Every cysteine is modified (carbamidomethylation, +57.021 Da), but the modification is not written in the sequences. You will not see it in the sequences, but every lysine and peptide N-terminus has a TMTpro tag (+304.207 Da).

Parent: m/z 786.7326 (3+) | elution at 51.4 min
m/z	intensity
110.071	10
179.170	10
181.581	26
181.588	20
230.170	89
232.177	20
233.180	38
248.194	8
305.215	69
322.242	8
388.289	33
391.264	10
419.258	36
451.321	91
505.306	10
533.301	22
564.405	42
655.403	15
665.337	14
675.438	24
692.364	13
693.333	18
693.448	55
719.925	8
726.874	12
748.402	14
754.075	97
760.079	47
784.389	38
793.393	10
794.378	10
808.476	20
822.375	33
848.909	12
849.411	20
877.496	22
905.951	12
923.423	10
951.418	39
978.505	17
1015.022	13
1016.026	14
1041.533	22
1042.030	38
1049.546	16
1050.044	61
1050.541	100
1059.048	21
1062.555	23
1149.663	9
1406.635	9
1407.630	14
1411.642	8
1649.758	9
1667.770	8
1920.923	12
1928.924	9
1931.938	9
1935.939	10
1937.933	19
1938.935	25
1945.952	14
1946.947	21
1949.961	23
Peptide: NNCEEKS[+79.9663]DELK
Estimated confidence: 99%
Mods: phosphorylation on S7
Monoisotopic mass: 2357.1756 Da
Bond coverage: 10 of 10
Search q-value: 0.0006
Taxon: Plasmodium falciparum
Assigned peaks:
754.08: p-H3PO4^3
451.32: y1
305.22: tag ion
693.45: y3
564.41: y2
951.42: b5
784.39: b8-H3PO4^2
419.26: b1
822.38: b4
675.44: y3-H2O
533.30: b2
877.50: y5-H3PO4
849.41: b9-H3PO4^2 M+1
808.48: y4
693.33: b3
655.40: y6-H3PO4^2
665.34: a3
692.36: b6^2
726.87: b7-H3PO4^2
848.91: b9-H3PO4^2
505.31: a2
923.42: a5
794.38: a4
391.26: a1
719.93: y7-H3PO4^2

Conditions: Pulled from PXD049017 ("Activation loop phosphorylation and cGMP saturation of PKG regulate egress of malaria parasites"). Origin (species): Plasmodium falciparum 3D7. Sample conditions: strain: 3D7; material: schizonts; treatment: compound 2 for 2 h then washout for 15 min; extract: phosphopeptides (SMOAC TiO2 and Fe-NTA), high pH reversed-phase fraction; tmt mix: PKG-GFP control, pkg T695A and pkg T695E lines (rapamycin treated), 3 biological x 2 technical replicates; fraction: 4. The sample was digested using trypsin. Acquired on Orbitrap Eclipse with HCD.